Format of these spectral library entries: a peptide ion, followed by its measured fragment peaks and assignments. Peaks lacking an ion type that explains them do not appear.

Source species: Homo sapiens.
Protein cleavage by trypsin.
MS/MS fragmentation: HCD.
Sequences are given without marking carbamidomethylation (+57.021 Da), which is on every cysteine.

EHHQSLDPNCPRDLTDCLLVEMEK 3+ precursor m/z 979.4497
110.072 : 288 [imm. H]; 129.102 : 256 [y1-H2O]; 130.086 : 119 [y1-NH3]; 147.113 : 231 [y1]; 249.098 : 213 [b2-H2O]; 258.145 : 90 [y2-H2O]; 266.125 : 203 [HQ internal]; 267.109 : 512 [b2]; 276.154 : 110 [y2]; 386.157 : 309 [b3-H2O]
404.167 : 366 [b3]; 407.196 : 202 [y3]; 514.218 : 135 [b4-H2O]; 532.227 : 128 [b4]; 536.239 : 238 [y4]; 635.307 : 115 [y5]; 829.356 : 277 [b7-H2O]; 847.369 : 389 [b7]; 890.749 : 432 [y22^3+]; 936.441 : 122 [y23^3+]
973.455 : 599 [precursor-H2O^3+]; 1021.509 : 121 [y8]; 1045.492 : 999 [y17^2+]; 1094.979 : 100 [b18^2+]; 1103.009 : 78 [y18^2+]; 1103.507 : 171 [y18^2+ isotope]; 1151.522 : 108 [b19^2+]; 1203.063 : 321 [y20^2+]; 1258.582 : 174 [y21-NH3^2+]; 1267.096 : 249 [y21^2+]
1335.631 : 176 [y22^2+]; 1336.127 : 345 [y22^2+ isotope]
Match probability: 0.99

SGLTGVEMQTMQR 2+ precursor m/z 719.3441
101.071 : 118 [imm. Q]; 102.055 : 141 [imm. E]; 159.076 : 89 [TG internal]; 175.119 : 349 [y1]; 187.143 : 97 [LT-CO internal]; 215.139 : 150 [LT internal]; 258.144 : 392 [b3]; 303.177 : 103 [y2]; 359.193 : 226 [b4]; 398.202 : 120 [b5-H2O]
416.211 : 116 [b5]; 434.217 : 102 [y3]; 497.269 : 104 [b6-H2O]; 535.265 : 191 [y4]; 646.302 : 90 [y5-NH3]; 663.320 : 276 [y5]; 794.361 : 494 [y6]; 906.383 : 99 [y7-NH3]; 923.405 : 999 [y7]; 1022.476 : 221 [y8]
1079.496 : 826 [y9]; 1180.543 : 341 [y10]
Match probability: 0.99

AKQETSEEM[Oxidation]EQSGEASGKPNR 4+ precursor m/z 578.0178
200.141 : 215 [b2]; 217.084 : 74 [SE internal]; 240.100 : 104 [QE-H2O internal]; 258.111 : 161 [QE internal]; 259.075 : 116 [EM[Oxidation]-H2O internal]; 277.087 : 150 [EM[Oxidation] internal]; 328.200 : 100 [b3]; 329.688 : 98 [y6^2+]; 365.207 : 240 [y7^2+]; 386.218 : 632 [y3]
457.244 : 123 [b4]; 458.241 : 362 [y9^2+]; 469.553 : 85 [y13^3+]; 501.756 : 999 [y10^2+]; 540.280 : 88 [b5-H2O]; 556.781 : 216 [y11-H2O^2+]; 557.276 : 479 [y11-NH3^2+]; 562.019 : 157 [precursor-CH4SO^4+]; 562.269 : 213 [precursor-CH4SO^4+ isotope]; 565.786 : 370 [y11^2+]
571.337 : 205 [y5]; 621.303 : 308 [y12-H2O^2+]; 630.308 : 489 [y12^2+]; 658.369 : 303 [y6]; 703.826 : 244 [y13^2+]; 729.407 : 232 [y7]; 759.341 : 82 [y14-H2O^2+]; 768.348 : 80 [y14^2+]; 774.368 : 140 [b7]; 903.413 : 173 [b8]
915.472 : 111 [y9]; 1002.505 : 165 [y10]
Match probability: 0.99

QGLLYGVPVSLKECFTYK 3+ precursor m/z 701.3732
101.071 : 151 [a1]; 120.081 : 226 [imm. F]; 129.102 : 408 [y1-H2O]; 130.086 : 99 [y1-NH3]; 136.075 : 282 [imm. Y]; 143.117 : 263 [GL-CO internal]; 147.112 : 181 [y1]; 168.076 : 139 [b2-H2O]; 169.133 : 245 [VP-CO internal]; 171.112 : 153 [GL internal]
186.087 : 243 [b2]; 197.128 : 159 [VP internal]; 221.091 : 117 [YG internal]; 249.159 : 101 [LY-CO internal]; 254.149 : 81 [GVP internal]; 277.154 : 77 [LY internal]; 281.160 : 93 [b3-H2O]; 282.143 : 150 [b3-NH3]; 284.160 : 119 [PVS internal]; 299.171 : 424 [b3]
310.175 : 138 [y2]; 334.175 : 188 [LYG internal]; 395.227 : 126 [b4-NH3]; 588.291 : 143 [y9^2+]; 614.328 : 175 [b6-H2O]; 686.350 : 999 [y11^2+]; 695.367 : 136 [precursor-H2O^3+]; 713.396 : 215 [b7-H2O]; 764.395 : 179 [y13^2+]; 845.925 : 213 [y14^2+]
847.359 : 163 [y6]; 975.456 : 145 [y7]; 1088.541 : 77 [y8]; 1175.574 : 231 [y9]; 1371.695 : 324 [y11]
Match probability: 0.99

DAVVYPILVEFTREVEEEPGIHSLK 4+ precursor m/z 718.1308
102.055 : 77 [imm. E]; 110.071 : 103 [imm. H]; 120.081 : 157 [imm. F]; 129.102 : 142 [y1-H2O]; 130.086 : 89 [y1-NH3]; 136.075 : 569 [imm. Y]; 147.112 : 170 [y1]; 159.076 : 447 [a2]; 171.149 : 150 [VV-CO internal]; 183.149 : 688 [PI-CO internal]
187.071 : 918 [b2]; 199.143 : 144 [VV internal]; 211.143 : 540 [PI internal]; 233.128 : 86 [YP-CO internal]; 235.143 : 292 [VY-CO internal]; 258.144 : 166 [a3]; 261.123 : 134 [YP internal]; 263.138 : 108 [VY internal]; 286.139 : 999 [b3]; 324.227 : 318 [PIL internal]
347.227 : 103 [y3]; 374.206 : 103 [YPI internal]; 376.225 : 181 [y7^2+]; 385.206 : 227 [b4]; 484.287 : 146 [y4]; 487.290 : 81 [YPIL internal]; 751.445 : 389 [y7]; 774.748 : 225 [y20^3+]; 812.420 : 75 [y14^2+]; 829.104 : 134 [y21^3+]
880.492 : 77 [y8]; 885.953 : 133 [y15^2+]; 950.472 : 370 [y16^2+]; 1000.007 : 477 [y17^2+]; 1056.550 : 733 [y18^2+]; 1113.091 : 257 [y19^2+]; 1161.616 : 337 [y20^2+]
Match probability: 0.99

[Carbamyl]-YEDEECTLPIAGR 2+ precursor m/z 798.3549
136.076 : 304 [imm. Y]; 158.092 : 39 [y1-NH3]; 175.119 : 129 [y1]; 179.081 : 421 [a1]; 183.149 : 58 [LP-CO internal]; 207.076 : 258 [b1]; 211.144 : 40 [LP internal]; 217.081 : 41 [ED-CO internal]; 227.066 : 53 [ED-H2O internal]; 232.140 : 182 [y2]
241.081 : 57 [EE-H2O internal]; 245.076 : 186 [ED internal]; 259.092 : 72 [EE internal]; 286.150 : 42 [y3-NH3]; 303.177 : 207 [y3]; 336.119 : 72 [b2]; 356.108 : 108 [EDE-H2O internal]; 374.119 : 212 [EDE internal]; 451.145 : 102 [b3]; 496.288 : 65 [y5-NH3]
503.163 : 77 [EDEE internal]; 513.314 : 999 [y5]; 580.188 : 110 [b4]; 626.397 : 173 [y6]; 727.445 : 213 [y7]; 887.475 : 269 [y8]; 1016.518 : 192 [y9]; 1145.561 : 82 [y10]; 1260.589 : 102 [y11]
Match probability: 0.99